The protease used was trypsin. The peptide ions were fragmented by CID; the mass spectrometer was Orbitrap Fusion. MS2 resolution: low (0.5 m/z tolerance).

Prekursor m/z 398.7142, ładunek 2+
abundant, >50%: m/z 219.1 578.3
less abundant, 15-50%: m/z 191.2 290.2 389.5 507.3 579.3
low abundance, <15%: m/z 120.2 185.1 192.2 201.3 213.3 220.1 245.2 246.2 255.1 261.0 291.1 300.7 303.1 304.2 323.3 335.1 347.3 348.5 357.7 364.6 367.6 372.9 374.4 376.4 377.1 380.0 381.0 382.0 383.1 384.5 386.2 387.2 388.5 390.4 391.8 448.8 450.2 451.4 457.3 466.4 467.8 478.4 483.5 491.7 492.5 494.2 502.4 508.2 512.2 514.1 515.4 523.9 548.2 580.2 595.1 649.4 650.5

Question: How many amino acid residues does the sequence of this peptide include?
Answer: The peptide has 8 residues.

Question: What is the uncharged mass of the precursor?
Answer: Multiplying (m/z − 1.00728) by 2 gives a neutral mass of 795.414 Da.

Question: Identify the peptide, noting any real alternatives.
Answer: FAAGFGAR
Posterior probability: 0.99

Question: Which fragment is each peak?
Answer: 578.3 [y6]; 219.1 [b2]; 507.3 [y5]; 579.3 [y6 13C]; 389.5 [parent-H2O++]; 191.2 [a2]; 290.2 [b3]; 494.2 [b5]; 303.1 [y3]; 450.2 [y4]; 649.4 [y7]; 508.2 [y5 13C]; 347.3 [b4]; 451.4 [y4 13C]; 650.5 [y7 13C]; 246.2 [y2]

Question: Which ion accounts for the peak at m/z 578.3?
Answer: That peak, m/z 578.3, is y6: the last 6 residues (AGFGAR), charge 1+.